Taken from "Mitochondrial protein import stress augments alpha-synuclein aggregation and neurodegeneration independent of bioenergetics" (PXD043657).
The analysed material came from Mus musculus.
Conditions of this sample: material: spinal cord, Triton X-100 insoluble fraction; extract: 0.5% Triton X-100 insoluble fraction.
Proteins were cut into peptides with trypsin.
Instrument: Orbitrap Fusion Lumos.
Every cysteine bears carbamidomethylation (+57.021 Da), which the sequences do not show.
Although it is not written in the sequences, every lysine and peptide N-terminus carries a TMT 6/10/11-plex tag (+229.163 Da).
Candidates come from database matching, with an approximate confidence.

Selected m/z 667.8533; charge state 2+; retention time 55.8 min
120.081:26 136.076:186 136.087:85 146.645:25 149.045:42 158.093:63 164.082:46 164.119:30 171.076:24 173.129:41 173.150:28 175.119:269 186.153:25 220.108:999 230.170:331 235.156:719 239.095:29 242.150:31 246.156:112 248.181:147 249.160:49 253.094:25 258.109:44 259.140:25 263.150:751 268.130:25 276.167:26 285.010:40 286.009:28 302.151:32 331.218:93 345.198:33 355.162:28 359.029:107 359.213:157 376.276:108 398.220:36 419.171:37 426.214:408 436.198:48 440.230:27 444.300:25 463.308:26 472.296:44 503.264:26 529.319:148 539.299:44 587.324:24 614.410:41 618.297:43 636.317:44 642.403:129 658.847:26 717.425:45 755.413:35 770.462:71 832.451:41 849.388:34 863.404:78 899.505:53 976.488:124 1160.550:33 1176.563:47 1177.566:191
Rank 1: ELGIQECTR - 99%
Modifications: only the fixed ones | Chemical formula: C52[13C]4H96N15[15N]O19S | Calculated mass: 1333.6863 Da | Mass error: +4.3 ppm | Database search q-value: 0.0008 | Species: Mus musculus | Residues the ladder does not order: none
Assignments:
* 175.119 = y1
* 276.167 = y2
* 436.198 = y3
* 863.404 = y7
* 976.488 = y8
* 359.213 = b1
* 472.296 = b2
* 529.319 = b3
* 642.403 = b4
* 770.462 = b5
* 899.505 = b6
* 158.093 = y1-NH3
* 259.140 = y2-NH3
* 419.171 = y3-NH3
* 331.218 = a1
* 444.300 = a2
* 614.410 = a4
* 658.847 = p-H2O 2+
* 230.170 = tag ion